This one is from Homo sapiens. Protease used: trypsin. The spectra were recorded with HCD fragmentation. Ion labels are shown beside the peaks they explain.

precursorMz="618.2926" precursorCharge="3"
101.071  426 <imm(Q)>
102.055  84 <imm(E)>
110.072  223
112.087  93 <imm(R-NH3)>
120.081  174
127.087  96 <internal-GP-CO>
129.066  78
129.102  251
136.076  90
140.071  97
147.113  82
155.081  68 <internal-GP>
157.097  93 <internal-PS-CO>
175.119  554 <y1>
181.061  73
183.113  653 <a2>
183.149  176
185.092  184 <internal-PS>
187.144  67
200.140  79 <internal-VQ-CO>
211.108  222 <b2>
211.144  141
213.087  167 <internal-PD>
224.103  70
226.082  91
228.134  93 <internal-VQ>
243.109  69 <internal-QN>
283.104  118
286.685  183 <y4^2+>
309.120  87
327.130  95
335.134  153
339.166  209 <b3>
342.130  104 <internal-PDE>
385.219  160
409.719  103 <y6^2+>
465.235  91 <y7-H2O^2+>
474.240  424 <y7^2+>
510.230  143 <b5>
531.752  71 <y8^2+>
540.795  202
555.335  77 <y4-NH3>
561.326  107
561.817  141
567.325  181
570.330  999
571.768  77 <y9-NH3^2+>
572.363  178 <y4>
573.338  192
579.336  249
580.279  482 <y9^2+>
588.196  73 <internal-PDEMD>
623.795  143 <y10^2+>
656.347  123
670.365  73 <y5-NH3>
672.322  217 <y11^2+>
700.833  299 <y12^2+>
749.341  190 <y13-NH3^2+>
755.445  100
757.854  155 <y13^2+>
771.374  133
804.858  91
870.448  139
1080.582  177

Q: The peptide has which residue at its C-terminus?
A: It is arginine (R).

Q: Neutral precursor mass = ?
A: A neutral mass of 1851.856 Da follows from (m/z − 1.00728) × 3.

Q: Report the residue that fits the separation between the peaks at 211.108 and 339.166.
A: Between the peaks lies a gap of 128.058, matching glutamine (Q), for which the residue mass is 128.059.

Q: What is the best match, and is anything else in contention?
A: (-17.03)-QVQNGPSPDEMDIQRR
Conf.: 99%

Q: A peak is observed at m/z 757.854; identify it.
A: The m/z 757.854 peak is y13^2+, meaning the last 13 residues (NGPSPDEMDIQRR), charge 2+.

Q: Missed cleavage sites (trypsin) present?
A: The enzyme failed to cut after R15, giving a count of 1.

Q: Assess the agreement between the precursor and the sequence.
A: The calculated m/z equals 618.2917; accordingly, the error equals +1.4 ppm.

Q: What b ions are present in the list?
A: b2, b3 and b5.